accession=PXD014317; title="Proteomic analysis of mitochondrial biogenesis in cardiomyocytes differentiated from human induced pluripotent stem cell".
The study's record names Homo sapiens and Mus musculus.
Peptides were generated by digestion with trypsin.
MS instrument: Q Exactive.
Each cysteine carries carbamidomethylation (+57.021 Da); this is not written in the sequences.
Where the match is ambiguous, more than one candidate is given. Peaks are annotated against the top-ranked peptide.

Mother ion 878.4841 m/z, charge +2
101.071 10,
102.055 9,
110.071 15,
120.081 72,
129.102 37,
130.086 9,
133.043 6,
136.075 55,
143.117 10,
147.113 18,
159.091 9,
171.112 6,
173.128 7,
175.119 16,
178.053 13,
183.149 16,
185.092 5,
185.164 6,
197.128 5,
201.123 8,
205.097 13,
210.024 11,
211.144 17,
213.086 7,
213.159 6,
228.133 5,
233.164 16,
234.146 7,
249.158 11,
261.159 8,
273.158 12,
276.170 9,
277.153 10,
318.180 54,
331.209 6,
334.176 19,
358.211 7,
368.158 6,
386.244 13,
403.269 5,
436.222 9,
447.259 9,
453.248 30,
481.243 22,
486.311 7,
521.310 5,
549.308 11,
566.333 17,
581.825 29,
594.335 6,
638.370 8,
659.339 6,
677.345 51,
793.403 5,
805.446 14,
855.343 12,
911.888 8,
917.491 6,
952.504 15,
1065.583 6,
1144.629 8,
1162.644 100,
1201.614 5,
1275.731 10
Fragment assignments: 147.113: y_1 | 234.146: y_2 | 677.345: y_7 | 805.446: y_8 | 952.504: y_9 | 1065.583: y_10 | 1162.644: y_11 | 581.825: y_11^2 | 1275.731: y_12 | 638.370: y_12^2 | 205.097: b_2 | 318.180: b_3 | 481.243: b_4 | 594.335: b_5 | 129.102: y_1-18 | 130.086: y_1-17 | 659.339: y_7-18 | 1144.629: y_11-18 | 453.248: a_4 | 566.333: a_5 | 143.117: int GL-28 | 171.112: int GL | 183.149: int LP-28 | 185.092: int PS | 211.144: int LP | 233.164: int LF-28 | 249.158: int LY-28 | 261.159: int LF | 276.170: int FK | 277.153: int LY | 334.176: int GLY | 358.211: int PLF | 447.259: int GLYL | 120.081: imm. F | 136.075: imm. Y
Sequence: FGLYLPLFKPSASTSK
Match confidence: 99%
Chemical formula: C85H130N18O22
Calculated monoisotopic mass: 1754.9607 Da
Explained intensity: 75%
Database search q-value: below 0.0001
Source protein: Electrogenic aspartate/glutamate antiporter SLC25A13, mitochondrial (Slc25a13, Q9QXX4)
Organism: Mus musculus
Measured neutral mass: 1754.954 Da